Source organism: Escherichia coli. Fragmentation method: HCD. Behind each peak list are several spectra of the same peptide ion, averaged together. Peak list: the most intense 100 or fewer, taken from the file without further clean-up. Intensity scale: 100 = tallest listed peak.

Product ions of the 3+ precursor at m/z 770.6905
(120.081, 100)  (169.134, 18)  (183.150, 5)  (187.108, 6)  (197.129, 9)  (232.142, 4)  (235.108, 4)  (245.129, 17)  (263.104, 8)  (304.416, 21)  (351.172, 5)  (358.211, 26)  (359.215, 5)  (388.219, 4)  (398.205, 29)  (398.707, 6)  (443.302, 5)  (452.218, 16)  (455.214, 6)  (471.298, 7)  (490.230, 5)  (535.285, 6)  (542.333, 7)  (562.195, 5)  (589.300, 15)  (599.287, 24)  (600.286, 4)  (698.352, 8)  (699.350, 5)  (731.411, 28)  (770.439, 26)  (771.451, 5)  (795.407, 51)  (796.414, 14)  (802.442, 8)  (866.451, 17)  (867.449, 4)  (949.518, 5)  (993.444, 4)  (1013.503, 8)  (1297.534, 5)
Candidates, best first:
- FDLNVANM(ox)DNFFAPVFTM(ox)GK, 99%
Mods: oxidation on M8 and oxidation on M18
Formula: C105H152N24O31S2
Calculated monoisotopic mass: 2309.0497 Da
Share of listed intensity explained: 74%
Ion assignments: 120.081 imm. F, 169.134 int PV-CO, 187.108 y2-NH3, 197.129 int PV, 235.108 a2, 263.104 b2, 351.172 y3, 388.219 y4-CH4SO, 398.205 y7^2, 398.707 y7^2 iso1, 452.218 y4, 490.230 b4, 535.285 y5-CH4SO, 589.300 b5, 599.287 y5, 600.286 y5 iso1, 698.352 y6, 699.350 y6 iso1, 731.411 y7-CH4SO, 795.407 y7, 796.414 y7 iso1, 802.442 y8-CH4SO, 866.451 y8, 867.449 y8 iso1, 949.518 y9-CH4SO, 1013.503 y9, 1297.534 b11